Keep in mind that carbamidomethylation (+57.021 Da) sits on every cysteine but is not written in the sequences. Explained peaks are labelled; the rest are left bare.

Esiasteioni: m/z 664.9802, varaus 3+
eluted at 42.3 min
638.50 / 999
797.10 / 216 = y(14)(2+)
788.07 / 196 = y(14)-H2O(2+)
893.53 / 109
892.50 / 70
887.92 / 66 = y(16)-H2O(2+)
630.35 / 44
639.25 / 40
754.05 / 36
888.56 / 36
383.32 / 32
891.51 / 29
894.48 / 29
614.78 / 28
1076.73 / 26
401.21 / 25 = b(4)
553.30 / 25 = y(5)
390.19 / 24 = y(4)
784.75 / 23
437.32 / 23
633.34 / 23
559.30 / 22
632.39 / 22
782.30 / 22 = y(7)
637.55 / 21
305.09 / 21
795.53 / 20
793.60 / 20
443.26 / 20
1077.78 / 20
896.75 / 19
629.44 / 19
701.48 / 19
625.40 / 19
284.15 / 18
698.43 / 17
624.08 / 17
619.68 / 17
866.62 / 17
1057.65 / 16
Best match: TVTVPM[+15.9949]YSSQTQTYGASR
Certainty: very likely, 90%
Not ruled out: nothing close
Modified residues: oxidation on M6
Chemical formula: C84H133N23O31S
Order not shown by the fragments: T1-V4, P5-T11, Q12-T13, G15-R18

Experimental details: Organisms in this study: Mus musculus and Rattus norvegicus. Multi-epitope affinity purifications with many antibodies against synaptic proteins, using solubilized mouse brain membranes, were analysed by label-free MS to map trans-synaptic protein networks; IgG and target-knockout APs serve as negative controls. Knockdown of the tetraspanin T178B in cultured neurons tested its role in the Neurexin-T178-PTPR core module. Experimental condition: material: brain membrane fraction; treatment: affinity purification with anti-NRX1A; method: Orbitrap Elite, CID top10. The protein sample was treated with trypsin for digestion. Fragmentation used: CID. Low-resolution MS/MS; allow 0.5 m/z on fragment masses.